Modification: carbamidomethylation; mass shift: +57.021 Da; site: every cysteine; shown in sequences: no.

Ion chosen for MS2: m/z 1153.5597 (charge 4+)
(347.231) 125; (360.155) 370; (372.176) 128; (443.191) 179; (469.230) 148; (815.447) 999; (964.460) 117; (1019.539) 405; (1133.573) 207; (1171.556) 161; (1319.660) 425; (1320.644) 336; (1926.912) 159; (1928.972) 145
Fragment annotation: 347.231: y_3 +ISK, 815.447: y_7, 1019.539: y_9 +GF, 1133.573: y_10 +N, 1319.660: y_11 +W, 372.176: b_3 +LEE, 1926.912: b_17, 1171.556: b_21^2, 360.155: internal-PFD, 469.230: internal-PEEI
Possible identities:
#1 LEEVSLGKDTMTGHWEIMGLNITEPFDTFWNGFPEEIISK (prob. 0.60)
#2 another sequence or form (prob. 0.40)

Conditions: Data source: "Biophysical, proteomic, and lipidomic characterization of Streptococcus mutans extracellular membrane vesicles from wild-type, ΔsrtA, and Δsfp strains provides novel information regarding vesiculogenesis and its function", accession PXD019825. Sample organism: Streptococcus mutans serotype C. The sample: material: cytoplasmic membrane; medium: Terleckyj defined medium; genotype: wild type. Digest: trypsin. These spectra were measured on Q Exactive HF.